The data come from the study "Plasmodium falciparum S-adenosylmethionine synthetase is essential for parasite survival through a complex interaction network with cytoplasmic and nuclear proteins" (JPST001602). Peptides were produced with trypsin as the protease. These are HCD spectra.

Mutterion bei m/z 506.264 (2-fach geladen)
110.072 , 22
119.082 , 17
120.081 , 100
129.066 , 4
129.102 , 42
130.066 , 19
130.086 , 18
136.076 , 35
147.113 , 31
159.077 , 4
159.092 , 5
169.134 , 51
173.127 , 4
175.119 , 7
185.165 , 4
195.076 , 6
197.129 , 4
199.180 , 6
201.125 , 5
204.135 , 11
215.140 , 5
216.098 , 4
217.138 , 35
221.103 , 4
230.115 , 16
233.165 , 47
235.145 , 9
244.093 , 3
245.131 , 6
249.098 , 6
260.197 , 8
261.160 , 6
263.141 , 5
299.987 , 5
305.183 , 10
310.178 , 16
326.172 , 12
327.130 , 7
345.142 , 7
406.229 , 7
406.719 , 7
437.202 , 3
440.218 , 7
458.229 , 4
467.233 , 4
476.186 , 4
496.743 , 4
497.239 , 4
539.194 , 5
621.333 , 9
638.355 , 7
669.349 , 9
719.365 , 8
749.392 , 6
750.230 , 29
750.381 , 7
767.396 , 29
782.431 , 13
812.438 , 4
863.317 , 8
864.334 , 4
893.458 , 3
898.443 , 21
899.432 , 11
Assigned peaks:
mz,ion
129.102,y1-H2O
136.076,imm Y
217.138,a2
147.113,y1
767.396,y6
898.443,y7
130.086,y1-NH3
310.178,y2
621.333,y5-NH3
638.355,y5
327.130,internal-ENT-H2O
750.381,y6-NH3
345.142,internal-ENT
245.131,b2
749.392,y6-H2O
476.186,internal-MENT
458.229,internal-ENTI
Call: LMENTIYK
Certainty: 99%
Modified residues: none
Molecular formula: C45H74N10O14S
Explained intensity: 34%
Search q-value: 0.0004
Neutral mass: 1010.513 Da
Stretches of unproven order: N4-I6